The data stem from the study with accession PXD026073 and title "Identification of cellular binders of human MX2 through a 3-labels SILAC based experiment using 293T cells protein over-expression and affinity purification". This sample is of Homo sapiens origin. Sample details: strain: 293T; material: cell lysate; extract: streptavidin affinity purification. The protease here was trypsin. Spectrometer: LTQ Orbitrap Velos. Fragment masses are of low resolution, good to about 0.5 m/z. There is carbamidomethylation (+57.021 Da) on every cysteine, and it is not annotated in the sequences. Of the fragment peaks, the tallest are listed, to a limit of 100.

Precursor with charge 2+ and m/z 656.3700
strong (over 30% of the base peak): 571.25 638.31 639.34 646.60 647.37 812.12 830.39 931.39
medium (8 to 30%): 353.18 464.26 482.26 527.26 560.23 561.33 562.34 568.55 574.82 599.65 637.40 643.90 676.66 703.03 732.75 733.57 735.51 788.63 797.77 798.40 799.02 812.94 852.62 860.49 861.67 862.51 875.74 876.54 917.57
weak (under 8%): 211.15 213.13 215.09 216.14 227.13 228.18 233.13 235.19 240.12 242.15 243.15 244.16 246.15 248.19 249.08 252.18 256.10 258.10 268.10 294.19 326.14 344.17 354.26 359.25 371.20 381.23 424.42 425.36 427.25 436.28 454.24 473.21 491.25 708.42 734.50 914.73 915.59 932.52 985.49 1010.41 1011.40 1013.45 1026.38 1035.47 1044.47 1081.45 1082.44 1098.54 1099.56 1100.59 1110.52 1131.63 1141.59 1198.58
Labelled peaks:
344.17	y2 +YR[Label:13C(6)]
491.25	y3 +F
733.57	y5 +LE
830.39	y6 +P
931.39	y7 +T
1044.47	y8 +I
1141.59	y9 +P
571.25	y9^2
1198.58	y10 +G
599.65	y10^2
268.10	b3 +IGP
381.23	b4 +I
482.26	b5 +T
326.14	y2-18
473.21	y3-18
464.26	b5-18
561.33	b6-18
353.18	a4
454.24	a5
734.50	y5 M+1
932.52	y7 M+1
Putative peptide: IGPITPLEFYR[Label:13C(6)]
ID confidence: 0.90
Mods: a heavy SILAC label on R11; Calculated monoisotopic mass: 1310.7330 Da; Cleavages seen: 8 of 10; Organism: Homo sapiens; Order taken from the database: L7-E8, Y10-R11